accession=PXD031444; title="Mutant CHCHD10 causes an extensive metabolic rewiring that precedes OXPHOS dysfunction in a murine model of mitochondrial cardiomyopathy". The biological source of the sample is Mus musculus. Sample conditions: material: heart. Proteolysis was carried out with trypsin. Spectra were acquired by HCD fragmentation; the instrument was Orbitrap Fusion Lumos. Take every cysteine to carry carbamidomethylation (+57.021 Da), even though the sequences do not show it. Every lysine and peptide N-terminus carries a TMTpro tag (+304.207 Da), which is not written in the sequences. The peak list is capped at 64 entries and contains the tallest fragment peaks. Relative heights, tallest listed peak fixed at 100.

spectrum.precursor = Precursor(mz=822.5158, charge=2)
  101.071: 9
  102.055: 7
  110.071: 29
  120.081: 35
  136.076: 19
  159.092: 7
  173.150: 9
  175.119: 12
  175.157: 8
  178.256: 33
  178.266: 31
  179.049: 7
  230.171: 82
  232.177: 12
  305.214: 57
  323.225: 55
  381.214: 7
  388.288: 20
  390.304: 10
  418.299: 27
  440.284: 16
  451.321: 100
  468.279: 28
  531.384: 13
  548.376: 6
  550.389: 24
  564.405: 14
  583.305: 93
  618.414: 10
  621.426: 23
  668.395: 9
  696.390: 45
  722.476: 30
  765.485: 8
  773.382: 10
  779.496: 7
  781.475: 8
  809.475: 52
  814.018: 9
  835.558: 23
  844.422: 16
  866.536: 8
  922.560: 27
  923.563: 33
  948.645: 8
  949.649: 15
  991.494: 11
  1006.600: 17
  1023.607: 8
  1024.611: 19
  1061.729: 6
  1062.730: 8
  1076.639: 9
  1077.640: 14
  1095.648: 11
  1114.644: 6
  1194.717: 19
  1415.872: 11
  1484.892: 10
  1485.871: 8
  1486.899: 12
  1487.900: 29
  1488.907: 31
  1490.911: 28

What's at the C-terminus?
Lysine, i.e. K.

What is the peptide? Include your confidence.
YDILLTAVK
Match probability: 99%

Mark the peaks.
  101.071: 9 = unassigned
  102.055: 7 = unassigned
  110.071: 29 = unassigned
  120.081: 35 = unassigned
  136.076: 19 = immonium Y
  159.092: 7 = unassigned
  173.150: 9 = unassigned
  175.119: 12 = unassigned
  175.157: 8 = unassigned
  178.256: 33 = unassigned
  178.266: 31 = unassigned
  179.049: 7 = unassigned
  230.171: 82 = unassigned
  232.177: 12 = unassigned
  305.214: 57 = intact tag
  323.225: 55 = unassigned
  381.214: 7 = unassigned
  388.288: 20 = unassigned
  390.304: 10 = unassigned
  418.299: 27 = unassigned
  440.284: 16 = a1
  451.321: 100 = y1
  468.279: 28 = b1
  531.384: 13 = unassigned
  548.376: 6 = unassigned
  550.389: 24 = y2
  564.405: 14 = unassigned
  583.305: 93 = b2
  618.414: 10 = unassigned
  621.426: 23 = y3
  668.395: 9 = a3
  696.390: 45 = b3
  722.476: 30 = y4
  765.485: 8 = unassigned
  773.382: 10 = unassigned
  779.496: 7 = unassigned
  781.475: 8 = a4
  809.475: 52 = b4
  814.018: 9 = unassigned
  835.558: 23 = y5
  844.422: 16 = unassigned
  866.536: 8 = unassigned
  922.560: 27 = b5
  923.563: 33 = unassigned
  948.645: 8 = y6
  949.649: 15 = unassigned
  991.494: 11 = unassigned
  1006.600: 17 = unassigned
  1023.607: 8 = b6
  1024.611: 19 = unassigned
  1061.729: 6 = y7
  1062.730: 8 = y7 iso1
  1076.639: 9 = b7-H2O
  1077.640: 14 = unassigned
  1095.648: 11 = unassigned
  1114.644: 6 = unassigned
  1194.717: 19 = unassigned
  1415.872: 11 = unassigned
  1484.892: 10 = unassigned
  1485.871: 8 = unassigned
  1486.899: 12 = unassigned
  1487.900: 29 = unassigned
  1488.907: 31 = unassigned
  1490.911: 28 = unassigned
Probable second peptide in the scan: LLSFTSQLK [z=2] - 531.384: b2; 564.405: y2; 618.414: b3; 765.485: b4; 779.496: y4; 866.536: b5; 1114.644: y7